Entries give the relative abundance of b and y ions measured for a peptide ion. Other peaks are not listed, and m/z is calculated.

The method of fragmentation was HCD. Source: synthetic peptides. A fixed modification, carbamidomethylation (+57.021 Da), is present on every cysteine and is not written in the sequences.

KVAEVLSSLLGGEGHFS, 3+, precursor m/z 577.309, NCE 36
<106.050, 2> (y(1)),
<253.118, 3> (y(2)),
<299.208, 1> (b(3)),
<317.135, 2> (y(6)++),
<320.705, 13> (b(6)++),
<345.646, 1> (y(7)++),
<364.221, 2> (b(7)++),
<390.177, 12> (y(3)),
<402.188, 7> (y(8)++),
<428.250, 4> (b(4)),
<447.199, 14> (y(4)),
<464.279, 1> (b(9)++),
<527.319, 30> (b(5)),
<576.241, 5> (y(5)),
<633.263, 23> (y(6)),
<640.403, 13> (b(6)),
<690.284, 100> (y(7)),
<727.435, 7> (b(7)),
<803.368, 26> (y(8)),
<814.467, 34> (b(8)),
<916.452, 2> (y(9)),
<927.551, 28> (b(9))

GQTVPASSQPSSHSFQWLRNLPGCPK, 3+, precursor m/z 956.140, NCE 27
<186.087, 35> (b(2)),
<244.166, 8> (y(2)),
<287.135, 65> (b(3)),
<386.203, 12> (b(4)),
<558.270, 23> (y(5)),
<1006.002, 27> (y(17)++),
<1113.547, 4> (y(19)++),
<1157.063, 12> (y(20)++),
<1192.582, 4> (y(21)++),
<1232.112, 4> (b(23)++),
<1241.108, 100> (y(22)++)

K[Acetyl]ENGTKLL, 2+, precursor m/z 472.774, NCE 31
<132.102, 58> (y(1)),
<245.186, 70> (y(2)),
<300.155, 100> (b(2)),
<350.685, 5> (b(6)++),
<373.281, 38> (y(3)),
<407.227, 55> (b(7)++),
<414.198, 39> (b(3)),
<471.220, 20> (b(4)),
<474.329, 10> (y(4)),
<531.350, 25> (y(5)),
<572.267, 60> (b(5)),
<645.393, 97> (y(6)),
<700.362, 47> (b(6)),
<774.436, 44> (y(7)),
<813.446, 47> (b(7))

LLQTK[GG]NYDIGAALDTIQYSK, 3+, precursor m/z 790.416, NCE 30
<147.113, 14> (y(1)),
<227.175, 42> (b(2)),
<234.145, 18> (y(2)),
<355.234, 14> (b(3)),
<397.208, 37> (y(3)),
<456.282, 7> (b(4)),
<525.267, 36> (y(4)),
<545.780, 5> (b(8)++),
<638.351, 16> (y(5)),
<666.351, 7> (b(11)++),
<698.420, 10> (b(5)),
<701.870, 7> (b(12)++),
<739.398, 39> (y(6)),
<812.462, 7> (b(6)),
<836.415, 7> (y(15)++),
<854.425, 100> (y(7)),
<967.509, 73> (y(8)),
<975.526, 6> (b(7)),
<1008.008, 9> (y(17)++),
<1038.547, 47> (y(9)),
<1090.553, 29> (b(8)),
<1109.584, 20> (y(10)),
<1166.605, 64> (y(11)),
<1203.637, 7> (b(9)),
<1279.689, 8> (y(12)),
<1394.716, 8> (y(13))

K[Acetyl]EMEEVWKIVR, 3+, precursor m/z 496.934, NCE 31
<175.119, 18> (y(1)),
<258.187, 4> (y(4)++),
<274.187, 15> (y(2)),
<300.155, 29> (b(2)),
<351.227, 17> (y(5)++),
<387.271, 53> (y(3)),
<400.761, 13> (y(6)++),
<431.196, 9> (b(3)),
<465.282, 20> (y(7)++),
<515.366, 66> (y(4)),
<529.803, 34> (y(8)++),
<560.238, 9> (b(4)),
<595.324, 100> (y(9)++),
<659.845, 55> (y(10)++),
<689.281, 15> (b(5)),
<701.446, 79> (y(5)),
<788.349, 3> (b(6)),
<800.514, 25> (y(6)),
<929.557, 21> (y(7)),
<1058.599, 18> (y(8))

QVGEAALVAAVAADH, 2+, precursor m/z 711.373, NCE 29
<156.077, 60> (y(1)),
<228.134, 59> (b(2)),
<271.104, 44> (y(2)),
<285.156, 13> (b(3)),
<342.141, 38> (y(3)),
<413.178, 75> (y(4)),
<414.198, 18> (b(4)),
<485.235, 12> (b(5)),
<512.246, 38> (y(5)),
<556.273, 12> (b(6)),
<583.283, 47> (y(6)),
<654.321, 100> (y(7)),
<669.357, 14> (b(7)),
<753.389, 84> (y(8)),
<768.425, 5> (b(8)),
<839.462, 3> (b(9)),
<866.473, 60> (y(9)),
<910.499, 3> (b(10)),
<937.510, 52> (y(10)),
<1008.547, 39> (y(11)),
<1009.568, 12> (b(11)),
<1137.590, 8> (y(12)),
<1194.611, 73> (y(13)),
<1293.680, 3> (y(14))

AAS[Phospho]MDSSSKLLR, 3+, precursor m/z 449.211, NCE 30
<143.081, 65> (b(2)),
<175.119, 44> (y(1)),
<265.195, 4> (y(4)++),
<288.203, 27> (y(2)),
<308.711, 7> (y(5)++),
<310.080, 10> (b(3)),
<352.227, 16> (y(6)++),
<395.743, 85> (y(7)++),
<401.287, 62> (y(3)),
<453.256, 100> (y(8)++),
<518.776, 55> (y(9)++),
<529.382, 25> (y(4)),
<602.276, 20> (y(10)++),
<616.414, 44> (y(5)),
<703.446, 52> (y(6)),
<790.478, 83> (y(7)),
<905.505, 63> (y(8))

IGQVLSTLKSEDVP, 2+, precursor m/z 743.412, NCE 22
<116.071, 79> (y(1)),
<215.139, 10> (y(2)),
<299.171, 17> (b(3)),
<398.240, 19> (b(4)),
<511.324, 22> (b(5)),
<578.832, 2> (b(11)++),
<598.356, 6> (b(6)),
<636.346, 100> (b(12)++),
<674.336, 6> (y(6)),
<685.880, 91> (b(13)++),
<699.404, 4> (b(7)),
<787.420, 3> (y(7)),
<812.488, 11> (b(8)),
<888.467, 4> (y(8)),
<940.583, 3> (b(9)),
<975.499, 14> (y(9)),
<1088.583, 12> (y(10)),
<1156.657, 4> (b(11)),
<1187.652, 3> (y(11)),
<1271.684, 25> (b(12)),
<1370.753, 55> (b(13))

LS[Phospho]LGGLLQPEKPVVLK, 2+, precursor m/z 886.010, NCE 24
<147.113, 6> (y(1)),
<260.197, 13> (y(2)),
<359.265, 4> (y(3)),
<555.386, 12> (y(5)),
<632.405, 4> (y(11)++),
<660.916, 5> (y(12)++),
<683.481, 7> (y(6)),
<689.427, 11> (y(13)++),
<734.385, 6> (b(7)),
<745.969, 29> (y(14)++),
<829.468, 8> (y(15)++),
<862.443, 9> (b(8)),
<909.577, 100> (y(8)),
<1037.635, 22> (y(9)),
<1150.719, 21> (y(10))

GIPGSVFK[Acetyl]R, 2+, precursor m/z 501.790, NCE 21
<171.113, 1> (b(2)),
<416.737, 100> (y(7)++),
<492.293, 1> (y(3)),
<735.415, 2> (y(6)),
<832.468, 6> (y(7))